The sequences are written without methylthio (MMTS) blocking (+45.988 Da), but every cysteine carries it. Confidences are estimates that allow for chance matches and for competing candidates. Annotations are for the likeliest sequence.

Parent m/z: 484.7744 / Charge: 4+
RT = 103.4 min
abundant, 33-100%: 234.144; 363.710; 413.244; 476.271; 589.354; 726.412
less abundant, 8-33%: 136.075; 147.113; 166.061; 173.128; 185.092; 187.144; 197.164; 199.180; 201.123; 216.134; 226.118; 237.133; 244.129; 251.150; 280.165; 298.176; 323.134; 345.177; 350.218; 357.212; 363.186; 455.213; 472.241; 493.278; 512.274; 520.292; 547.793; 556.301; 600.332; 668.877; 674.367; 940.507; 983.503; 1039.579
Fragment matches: y_1 (147.113), y_2 (234.144), y_3 (363.186), y_4 (476.271), y_5 (589.354), y_6 (726.412), y_6++ (363.710), y_7++ (413.244), y_8 (940.507), y_9 (1039.579), y_9++ (520.292), y_12++ (668.877), b_3 (357.212), b_4 (472.241), b_5 (600.332), b_10++ (556.301), b_12++ (674.367), y_2-H2O (216.134), y_3-H2O (345.177), b_4-NH3 (455.213), b_10-NH3++ (547.793), int(SL-CO) (173.128), int(PS) (185.092), int(SL) (201.123), int(VH) (237.133), int(DK) (244.129), int(HL) (251.150), int(PSL-H2O) (280.165), int(PSL) (298.176), int(VHL) (350.218), int(HLLE) (493.278)
Best hit: KLDDKPSLVDVHLLESK
Confidence: secure
Next best: none in contention
Formula: C86H146N22O28
Calculated mass: 1935.0677 Da
Backbone bonds with an ion: 12 of 16
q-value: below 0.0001
Protein match: 26S proteasome regulatory subunit RPN6 (RPN6, Q12377)
Position in protein: 167-183
Organism: Saccharomyces cerevisiae
Precursor neutral mass: 1935.068 Da

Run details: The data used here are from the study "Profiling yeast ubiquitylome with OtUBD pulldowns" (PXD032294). The sample comes from Saccharomyces cerevisiae. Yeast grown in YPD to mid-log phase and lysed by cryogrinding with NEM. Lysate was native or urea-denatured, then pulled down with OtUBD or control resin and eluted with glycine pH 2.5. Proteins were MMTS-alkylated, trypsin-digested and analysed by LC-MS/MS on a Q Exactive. Conditions of this sample: material: whole cell lysate, affinity pulldown eluate; medium: YPD; time: mid-exponential phase. The protease here was trypsin. Note that the instrument was Q Exactive.